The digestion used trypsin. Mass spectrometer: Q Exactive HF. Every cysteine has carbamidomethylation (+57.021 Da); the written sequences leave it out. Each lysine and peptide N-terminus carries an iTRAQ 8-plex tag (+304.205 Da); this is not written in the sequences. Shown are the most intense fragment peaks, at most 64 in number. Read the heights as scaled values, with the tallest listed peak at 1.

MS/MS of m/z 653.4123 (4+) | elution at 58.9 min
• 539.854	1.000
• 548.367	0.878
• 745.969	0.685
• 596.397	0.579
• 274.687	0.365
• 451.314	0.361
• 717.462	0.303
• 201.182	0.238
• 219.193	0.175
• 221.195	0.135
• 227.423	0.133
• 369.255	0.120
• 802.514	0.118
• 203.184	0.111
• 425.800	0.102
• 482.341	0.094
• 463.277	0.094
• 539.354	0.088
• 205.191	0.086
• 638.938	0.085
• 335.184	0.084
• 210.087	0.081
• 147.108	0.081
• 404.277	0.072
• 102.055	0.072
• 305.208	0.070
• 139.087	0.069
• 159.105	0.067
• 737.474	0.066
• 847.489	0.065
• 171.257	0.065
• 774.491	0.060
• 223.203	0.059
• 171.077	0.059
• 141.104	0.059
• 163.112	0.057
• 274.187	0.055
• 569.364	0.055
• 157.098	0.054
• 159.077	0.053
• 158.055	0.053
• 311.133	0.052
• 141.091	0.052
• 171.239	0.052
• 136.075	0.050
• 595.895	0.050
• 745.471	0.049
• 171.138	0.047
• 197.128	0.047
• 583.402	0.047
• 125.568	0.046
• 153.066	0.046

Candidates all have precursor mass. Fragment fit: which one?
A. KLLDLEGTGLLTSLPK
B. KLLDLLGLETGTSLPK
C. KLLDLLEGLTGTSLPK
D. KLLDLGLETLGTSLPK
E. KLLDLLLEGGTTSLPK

The answer is C, KLLDLLEGLTGTSLPK.

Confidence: 99%
Explained peaks: immonium E at 102.055, internal-TG at 159.077, y2^2 at 274.687, intact tag at 305.208, b1^2 at 369.255, b2^2 at 425.800, y1 at 451.314, b3^2 at 482.341, b4^2 at 539.854, y2 at 548.367, b5^2 at 596.397, b7^2 at 717.462, b8^2 at 745.969, b9^2 at 802.514